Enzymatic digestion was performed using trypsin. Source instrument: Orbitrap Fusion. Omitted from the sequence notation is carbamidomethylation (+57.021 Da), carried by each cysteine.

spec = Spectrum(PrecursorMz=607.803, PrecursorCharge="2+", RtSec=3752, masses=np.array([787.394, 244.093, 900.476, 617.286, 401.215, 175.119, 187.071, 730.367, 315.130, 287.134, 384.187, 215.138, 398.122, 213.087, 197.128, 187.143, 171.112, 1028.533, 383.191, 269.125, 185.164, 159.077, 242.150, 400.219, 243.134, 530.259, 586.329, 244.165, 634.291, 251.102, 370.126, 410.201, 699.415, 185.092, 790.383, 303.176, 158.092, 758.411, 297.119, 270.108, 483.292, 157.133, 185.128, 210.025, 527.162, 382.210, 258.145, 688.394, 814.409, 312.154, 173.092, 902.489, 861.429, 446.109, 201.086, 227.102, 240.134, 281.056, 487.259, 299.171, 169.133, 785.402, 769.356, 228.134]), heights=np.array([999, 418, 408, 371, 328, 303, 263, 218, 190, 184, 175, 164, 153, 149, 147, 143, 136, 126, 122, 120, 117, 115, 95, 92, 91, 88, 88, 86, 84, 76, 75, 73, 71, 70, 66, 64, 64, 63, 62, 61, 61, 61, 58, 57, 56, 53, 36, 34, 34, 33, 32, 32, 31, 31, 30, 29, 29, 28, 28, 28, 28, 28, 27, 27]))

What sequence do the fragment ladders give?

Precursor neutral mass is 1213.591 Da (m/z 607.803, charge state 2+).

The y ladder begins at 19.018 (water plus a proton) and is read from the C-terminus:
y1 175.119: +156.101 = R
y3 401.215: +226.096 = perhaps E + P (order unknown)
y4 530.259: +129.044 = E
y5 617.286: +87.027 = S
y6 730.367: +113.081 = L/I
y7 787.394: +57.027 = G
y8 900.476: +113.082 = L/I
y(n) 1028.533: +128.057 = perhaps Q, or A + G (order unknown)
Last y ion to whole peptide (MH+): 186.07 = perhaps W, or A + D, or E + G (order unknown)

b ladder, read from the N-terminal end, beginning with a proton (1.007):
b(n) 187.071: +186.064 = perhaps W, or A + D, or E + G (order unknown)
b(n) 244.093: +57.022 = G
b(n) 315.130: +71.037 = A

Together the steps give <gap 186.064>GALGLSE<gap 226.096>R, with each open stretch written as its mass. L is written for L/I.

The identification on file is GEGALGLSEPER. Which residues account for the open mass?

186.064 Da is GE, whose residues add up to 186.064.
226.096 Da is PE, whose residues add up to 226.095.
The whole peptide comes to 1213.594 Da, against 1213.591 measured.

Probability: 99%
Peak assignments:
157.133	int. AL-CO
158.092	y1-NH3
159.077	a2
171.112	int. LG
175.119	y1
185.128	int. AL
187.071	b2
227.102	int. EP
240.134	int. GLS-H2O
242.150	int. GAL
244.093	b3
258.145	int. GLS
287.134	y2-NH3
297.119	b4-H2O
299.171	int. GALG
315.130	b4
384.187	y3-NH3
401.215	y3
410.201	b5-H2O
530.259	y4
617.286	y5
730.367	y6
787.394	y7
900.476	y8
1028.533	y10